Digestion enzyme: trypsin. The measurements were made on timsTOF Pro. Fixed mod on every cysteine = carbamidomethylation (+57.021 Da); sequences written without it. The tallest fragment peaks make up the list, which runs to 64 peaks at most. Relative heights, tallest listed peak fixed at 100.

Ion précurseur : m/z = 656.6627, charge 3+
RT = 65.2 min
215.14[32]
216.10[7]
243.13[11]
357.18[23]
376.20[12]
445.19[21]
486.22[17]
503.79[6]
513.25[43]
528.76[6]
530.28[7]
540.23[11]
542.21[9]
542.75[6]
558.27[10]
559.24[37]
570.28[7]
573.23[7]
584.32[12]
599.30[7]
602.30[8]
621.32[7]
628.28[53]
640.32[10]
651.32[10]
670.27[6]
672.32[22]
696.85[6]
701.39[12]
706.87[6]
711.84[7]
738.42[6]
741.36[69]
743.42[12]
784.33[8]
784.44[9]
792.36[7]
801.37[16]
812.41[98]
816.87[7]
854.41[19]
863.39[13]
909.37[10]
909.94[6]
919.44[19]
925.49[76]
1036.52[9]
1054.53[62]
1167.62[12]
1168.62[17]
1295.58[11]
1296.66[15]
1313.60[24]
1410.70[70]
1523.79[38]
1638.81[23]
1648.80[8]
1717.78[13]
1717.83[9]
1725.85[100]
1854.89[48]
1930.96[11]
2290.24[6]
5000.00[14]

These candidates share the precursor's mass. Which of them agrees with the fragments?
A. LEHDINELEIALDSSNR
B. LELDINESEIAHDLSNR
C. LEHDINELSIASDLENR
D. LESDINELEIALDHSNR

Answer D: LESDINELEIALDHSNR. Matches (b and y ions) = 4 for A, 9 for B, 3 for C and 20 for D.

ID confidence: 0.99
Annotation:
- a2, 215.14
- b2, 243.13
- internal INE, 357.18
- y3, 376.20
- b4, 445.19
- internal NELE, 486.22
- y4, 513.25
- a5, 530.28
- b5, 558.27
- y10(2+), 584.32
- y5, 628.28
- y11-NH3(2+), 640.32
- b6, 672.32
- y12-H2O(2+), 696.85
- y6, 741.36
- b7-NH3, 784.33
- b7, 801.37
- y7, 812.41
- y15-H2O(2+), 854.41
- y16-NH3(2+), 919.44
- y8, 925.49
- y9-H2O, 1036.52
- y9, 1054.53
- y10, 1167.62
- y10 iso1, 1168.62
- y11, 1296.66
- y12, 1410.70
- y13, 1523.79
- y14, 1638.81
- y15, 1725.85
- y16, 1854.89